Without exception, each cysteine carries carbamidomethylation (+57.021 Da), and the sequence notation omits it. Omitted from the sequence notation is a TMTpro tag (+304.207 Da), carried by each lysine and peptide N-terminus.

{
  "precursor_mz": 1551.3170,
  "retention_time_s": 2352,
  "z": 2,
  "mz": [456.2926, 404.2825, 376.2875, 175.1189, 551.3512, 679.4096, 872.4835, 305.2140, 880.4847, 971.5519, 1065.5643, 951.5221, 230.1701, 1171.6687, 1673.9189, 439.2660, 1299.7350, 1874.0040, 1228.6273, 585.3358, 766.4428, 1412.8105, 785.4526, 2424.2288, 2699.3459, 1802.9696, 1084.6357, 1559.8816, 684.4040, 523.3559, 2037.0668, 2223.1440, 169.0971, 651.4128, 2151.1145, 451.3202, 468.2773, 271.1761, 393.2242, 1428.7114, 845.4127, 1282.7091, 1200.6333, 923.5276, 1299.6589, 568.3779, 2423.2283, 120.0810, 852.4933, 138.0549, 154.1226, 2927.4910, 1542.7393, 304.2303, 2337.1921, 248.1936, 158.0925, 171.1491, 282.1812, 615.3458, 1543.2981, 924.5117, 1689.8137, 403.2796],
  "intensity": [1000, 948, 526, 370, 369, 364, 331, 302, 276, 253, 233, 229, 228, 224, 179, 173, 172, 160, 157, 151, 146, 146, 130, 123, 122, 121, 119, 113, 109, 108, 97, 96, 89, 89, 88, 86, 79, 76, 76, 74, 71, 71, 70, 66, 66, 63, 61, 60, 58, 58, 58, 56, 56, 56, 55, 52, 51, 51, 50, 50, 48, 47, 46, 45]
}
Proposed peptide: VFQSNANYAENFIQSIVSTVEPALR
ID confidence: 99%
Calculated mass: 3100.6154 Da; Matched intensity: 87%; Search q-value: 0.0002; Protein match: Phosphoglucomutase-1 (Pgm1, Q9D0F9); Measured neutral mass: 3100.619 Da; Order not shown by the fragments: P22-L24
Peak assignments:
120.0810	imm. F
158.0925	y1-NH3
169.0971	int(PA)
175.1189	y1
271.1761	y2-NH3
282.1812	int(PAL)
305.2140	intact tag
376.2875	a1
404.2825	b1
439.2660	y4-NH3
456.2926	y4
523.3559	a2
551.3512	b2
585.3358	y5
651.4128	a3
679.4096	b3
684.4040	y6
766.4428	b4
785.4526	y7
852.4933	a5
872.4835	y8
880.4847	b5
923.5276	a6
951.5221	b6
971.5519	y9
1065.5643	b7
1084.6357	y10
1171.6687	y11
1200.6333	a8
1228.6273	b8
1282.7091	y12-NH3
1299.6589	b9
1299.7350	y12
1412.8105	y13
1428.7114	b10
1542.7393	b11
1559.8816	y14
1673.9189	y15
1689.8137	b12
1802.9696	y16
1874.0040	y17
2037.0668	y18
2151.1145	y19
2423.2283	y22
2424.2288	y22 isotope
2927.4910	b24

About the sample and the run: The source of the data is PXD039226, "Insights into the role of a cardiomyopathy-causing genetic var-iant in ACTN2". Source organism: Mus musculus. Experimental condition: strain: C57BL/6J; material: embryonic heart ventricle; time: embryonic day 15.5; multiplexed genotypes: wild type and homozygous Actn2 p.Met228Thr (6 each). Proteins were subjected to digestion with trypsin. Measurements were performed with Q Exactive HF as the instrument.